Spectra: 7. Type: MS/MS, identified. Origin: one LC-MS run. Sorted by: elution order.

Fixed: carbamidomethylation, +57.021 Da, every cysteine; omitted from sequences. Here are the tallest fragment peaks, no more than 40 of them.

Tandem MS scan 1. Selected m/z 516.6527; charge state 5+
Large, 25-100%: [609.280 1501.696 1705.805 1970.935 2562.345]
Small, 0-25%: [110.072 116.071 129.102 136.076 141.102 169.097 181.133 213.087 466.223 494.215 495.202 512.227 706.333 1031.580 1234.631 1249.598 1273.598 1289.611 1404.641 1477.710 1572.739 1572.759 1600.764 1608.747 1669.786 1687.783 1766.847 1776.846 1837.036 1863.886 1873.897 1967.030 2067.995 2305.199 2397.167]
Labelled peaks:
y11 1234.631
y13 1477.710
y14 1608.747
y15 1705.805
y16 1776.846
y17 1873.897
y18 1970.935
y19 2067.995
b4 512.227
b5 609.280
b6 706.333
b13 1501.696
y15-H2O 1687.783
b4-H2O 494.215
b4-NH3 495.202
internal-PA-CO 141.102
internal-PA 169.097
internal-DP 213.087
immonium H 110.072
Candidate sequences:
- KHMDPPPAPMQDRSPSPRHPDVS - 0.90
PTMs: none
Theoretical neutral mass: 2578.2169 Da
Bond coverage: 9 of 22
Order taken from the database: K1-D4, Q11-D12, S14-S23

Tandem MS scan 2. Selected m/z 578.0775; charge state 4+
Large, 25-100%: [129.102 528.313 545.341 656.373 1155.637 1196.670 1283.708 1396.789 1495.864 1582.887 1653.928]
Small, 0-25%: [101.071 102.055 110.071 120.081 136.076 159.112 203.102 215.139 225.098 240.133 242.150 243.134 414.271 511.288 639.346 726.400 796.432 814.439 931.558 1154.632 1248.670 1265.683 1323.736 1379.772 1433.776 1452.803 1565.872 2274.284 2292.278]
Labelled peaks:
y8 931.558
y10 1196.670
y11 1283.708
y12 1396.789
y13 1495.864
y14 1582.887
y15 1653.928
b4 414.271
b5 528.313
b6 656.373
b8 814.439
y2-H2O 242.150
y2-NH3 243.134
y11-H2O 1265.683
y12-NH3 1379.772
y14-NH3 1565.872
b5-NH3 511.288
b6-NH3 639.346
b8-H2O 796.432
internal-IT 215.139
internal-SH 225.098
immonium Q 101.071
immonium H 110.071
Candidate sequences:
- KITANQASVISHQSLSKQKQL - 0.90
PTMs: none
Theoretical neutral mass: 2308.2863 Da
Bond coverage: 9 of 20
Order taken from the database: K1-A4, H12-Q13, S14-L21

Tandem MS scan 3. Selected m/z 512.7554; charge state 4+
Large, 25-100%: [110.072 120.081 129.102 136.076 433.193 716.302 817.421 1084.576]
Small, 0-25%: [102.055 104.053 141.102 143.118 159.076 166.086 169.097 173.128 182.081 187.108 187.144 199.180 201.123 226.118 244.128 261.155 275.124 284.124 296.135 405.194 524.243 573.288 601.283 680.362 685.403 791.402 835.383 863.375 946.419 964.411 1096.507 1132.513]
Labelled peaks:
y1 166.086
y6 680.362
y7 817.421
y10 1084.576
b2 159.076
b3 296.135
b4 433.193
b6 601.283
b7 716.302
b8 863.375
b11 1132.513
b9-H2O 946.419
a6 573.288
a8 835.383
internal-PA-CO 141.102
internal-PA 169.097
internal-SL-CO 173.128
internal-SL 201.123
internal-DK 244.128
internal-HH 275.124
internal-PAD 284.124
immonium H 110.072
immonium F 120.081
Candidate sequences:
- ASHHPADFTPAVHASLDKF - 0.99
PTMs: none
Theoretical neutral mass: 2046.9912 Da
Bond coverage: 11 of 18
Order taken from the database: A1-S2, P5-A6, P10-A11, A14-K18

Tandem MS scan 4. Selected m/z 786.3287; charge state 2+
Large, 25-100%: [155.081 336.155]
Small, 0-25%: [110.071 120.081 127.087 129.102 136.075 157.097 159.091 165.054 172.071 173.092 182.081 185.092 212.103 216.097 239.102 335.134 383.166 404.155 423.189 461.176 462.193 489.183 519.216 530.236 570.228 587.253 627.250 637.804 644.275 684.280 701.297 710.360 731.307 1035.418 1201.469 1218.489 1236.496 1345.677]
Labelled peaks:
y1 182.081
y2 239.102
y3 336.155
y4 423.189
b2 172.071
b3 335.134
b12 1035.418
b15 1236.496
y5-H2O 462.193
y6-H2O 519.216
b15-H2O 1218.489
internal-GP-CO 127.087
internal-GP 155.081
internal-SP-CO 157.097
internal-SP 185.092
internal-GGP 212.103
internal-PGGGN 383.166
internal-PGGGNF 530.236
immonium F 120.081
immonium Y 136.075
Candidate sequences:
- NGYGGGPGGGNFGGSPGY - 0.90
PTMs: none
Theoretical neutral mass: 1570.6437 Da
Bond coverage: 7 of 17
Order taken from the database: N1-G2, G4-F12

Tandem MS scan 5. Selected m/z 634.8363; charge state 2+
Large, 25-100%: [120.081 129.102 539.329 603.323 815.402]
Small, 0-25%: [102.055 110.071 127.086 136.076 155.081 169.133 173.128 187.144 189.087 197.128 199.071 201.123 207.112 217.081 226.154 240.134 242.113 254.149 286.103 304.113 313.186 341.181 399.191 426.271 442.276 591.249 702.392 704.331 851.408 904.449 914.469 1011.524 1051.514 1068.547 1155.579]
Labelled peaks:
y5 603.323
y7 815.402
y8 914.469
y9 1011.524
y10 1068.547
y11 1155.579
b2 201.123
y10-NH3 1051.514
b3-H2O 240.134
a2 173.128
internal-GP-CO 127.086
internal-GP 155.081
internal-PV-CO 169.133
internal-PV 197.128
internal-SGP 242.113
internal-GPV 254.149
internal-SGPV 341.181
immonium F 120.081
Candidate sequences:
- ISGPVPDSPFPR - 0.99
PTMs: none
Theoretical neutral mass: 1267.6561 Da
Bond coverage: 6 of 11
Order taken from the database: P6-D7, S8-R12

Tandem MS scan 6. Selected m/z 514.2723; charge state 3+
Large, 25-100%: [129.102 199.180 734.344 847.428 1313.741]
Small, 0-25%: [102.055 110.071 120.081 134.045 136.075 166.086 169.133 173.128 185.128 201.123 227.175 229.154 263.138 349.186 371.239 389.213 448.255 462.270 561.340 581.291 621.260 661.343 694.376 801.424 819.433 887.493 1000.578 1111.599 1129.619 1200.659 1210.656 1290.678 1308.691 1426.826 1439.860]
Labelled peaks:
y1 134.045
y5 581.291
y6 694.376
b6 734.344
b7 847.428
b11 1308.691
b11-H2O 1290.678
a7 819.433
internal-GKY 349.186
internal-GKYV 448.255
internal-LGKY 462.270
immonium F 120.081
immonium Y 136.075
Candidate sequences:
- LFRDSDILGKYVD - 0.90
PTMs: none
Theoretical neutral mass: 1539.7933 Da
Bond coverage: 5 of 12
Order taken from the database: L1-D6, G9-Y11

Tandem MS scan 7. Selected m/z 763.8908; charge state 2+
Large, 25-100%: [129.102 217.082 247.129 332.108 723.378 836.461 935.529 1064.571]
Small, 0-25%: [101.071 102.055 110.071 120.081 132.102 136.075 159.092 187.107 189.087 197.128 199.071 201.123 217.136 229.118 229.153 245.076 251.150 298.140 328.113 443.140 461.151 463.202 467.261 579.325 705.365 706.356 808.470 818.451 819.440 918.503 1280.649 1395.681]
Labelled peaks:
y1 132.102
y2 247.129
y4 463.202
b2 251.150
b5 579.325
b7 723.378
b8 836.461
b9 935.529
b10 1064.571
b12 1280.649
b13 1395.681
y2-H2O 229.118
b7-H2O 705.365
b7-NH3 706.356
b8-H2O 818.451
b8-NH3 819.440
b9-NH3 918.503
a8 808.470
internal-ES-CO 189.087
internal-ES-H2O 199.071
internal-ES 217.082
internal-ED 245.076
internal-SED 332.108
internal-ESED 461.151
immonium E 102.055
immonium H 110.071
Candidate sequences:
- HLTLNSGLVESEDL - 0.99
PTMs: none
Theoretical neutral mass: 1525.7624 Da
Bond coverage: 8 of 13
Order taken from the database: H1-L2, T3-N5, S6-G7, S11-E12

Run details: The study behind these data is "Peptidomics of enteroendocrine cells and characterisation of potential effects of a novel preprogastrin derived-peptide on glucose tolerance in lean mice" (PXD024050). Sampled organism(s): Mus musculus. The peptides were analyzed without enzymatic digestion. The instrument was Q Exactive.